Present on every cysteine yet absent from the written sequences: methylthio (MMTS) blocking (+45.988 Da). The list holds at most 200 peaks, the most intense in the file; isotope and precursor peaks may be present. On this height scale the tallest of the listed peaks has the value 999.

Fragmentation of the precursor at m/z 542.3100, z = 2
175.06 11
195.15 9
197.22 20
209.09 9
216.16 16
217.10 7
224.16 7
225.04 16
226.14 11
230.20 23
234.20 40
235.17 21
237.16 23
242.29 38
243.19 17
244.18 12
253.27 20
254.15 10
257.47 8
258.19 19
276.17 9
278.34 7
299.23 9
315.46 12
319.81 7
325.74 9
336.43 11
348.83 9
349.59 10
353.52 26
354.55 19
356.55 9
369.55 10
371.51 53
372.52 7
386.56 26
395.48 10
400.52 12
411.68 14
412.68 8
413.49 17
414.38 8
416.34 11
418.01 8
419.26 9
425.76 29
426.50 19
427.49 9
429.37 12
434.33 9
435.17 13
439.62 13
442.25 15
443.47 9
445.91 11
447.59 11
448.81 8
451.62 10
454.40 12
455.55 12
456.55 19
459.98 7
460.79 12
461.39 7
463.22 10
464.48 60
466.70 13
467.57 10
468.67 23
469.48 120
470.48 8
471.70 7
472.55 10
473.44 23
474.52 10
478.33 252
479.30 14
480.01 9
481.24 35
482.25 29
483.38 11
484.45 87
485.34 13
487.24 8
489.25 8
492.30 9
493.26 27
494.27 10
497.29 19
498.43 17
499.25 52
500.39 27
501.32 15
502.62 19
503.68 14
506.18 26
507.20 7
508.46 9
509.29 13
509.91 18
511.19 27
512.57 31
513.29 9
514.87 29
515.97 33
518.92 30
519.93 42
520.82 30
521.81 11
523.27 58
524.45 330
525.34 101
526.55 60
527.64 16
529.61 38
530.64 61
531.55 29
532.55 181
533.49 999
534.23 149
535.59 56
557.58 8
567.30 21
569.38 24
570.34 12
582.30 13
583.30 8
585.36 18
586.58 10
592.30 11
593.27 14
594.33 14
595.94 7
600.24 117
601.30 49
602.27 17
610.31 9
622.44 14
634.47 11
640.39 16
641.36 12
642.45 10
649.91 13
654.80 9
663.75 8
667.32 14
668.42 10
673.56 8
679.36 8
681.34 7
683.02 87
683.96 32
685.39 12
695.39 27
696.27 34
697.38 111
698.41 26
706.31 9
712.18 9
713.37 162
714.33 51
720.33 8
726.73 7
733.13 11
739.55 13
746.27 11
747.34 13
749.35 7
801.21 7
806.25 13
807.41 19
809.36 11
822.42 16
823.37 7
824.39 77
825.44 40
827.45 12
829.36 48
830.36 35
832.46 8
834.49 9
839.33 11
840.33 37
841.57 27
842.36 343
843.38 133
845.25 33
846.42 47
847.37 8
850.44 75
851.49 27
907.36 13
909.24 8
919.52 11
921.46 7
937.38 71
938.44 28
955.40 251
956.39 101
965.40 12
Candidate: KIEITQHSK (prob. 99%)
Formula: C47H82N14O15
Monoisotopic mass: 1082.6084 Da
Intensity explained: 45%
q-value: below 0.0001
Protein match: Uncharacterized protein (BEMITA_LOCUS3576, A0A9P0A1D8)
Taxon: Bemisia tabaci
Precursor neutral mass: 1082.605 Da
Ion assignments: [(234.20, "y2"), (499.25, "y4"), (600.24, "y5"), (842.36, "y7"), (955.40, "y8"), (478.33, "y8²⁺"), (242.29, "b2"), (484.45, "b4"), (850.44, "b7"), (481.24, "y4-H2O"), (824.39, "y7-H2O"), (567.30, "b5-H2O"), (469.48, "b8²⁺ or y8-H2O²⁺"), (713.37, "y6 or b6"), (533.49, "precursor-H2O²⁺"), (534.23, "precursor-NH3²⁺"), (485.34, "b4 iso1"), (601.30, "y5 iso1"), (843.38, "y7 iso1"), (851.49, "b7 iso1"), (956.39, "y8 iso1")]

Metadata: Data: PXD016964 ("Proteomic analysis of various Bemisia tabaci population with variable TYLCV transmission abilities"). This sample is of Bemisia tabaci origin. Sample conditions: material: whole adult insects; medium: cotton seedlings. The proteins were cleaved with trypsin. The instrument was LTQ Orbitrap Velos. Expect fragment mass errors of up to 0.5 m/z.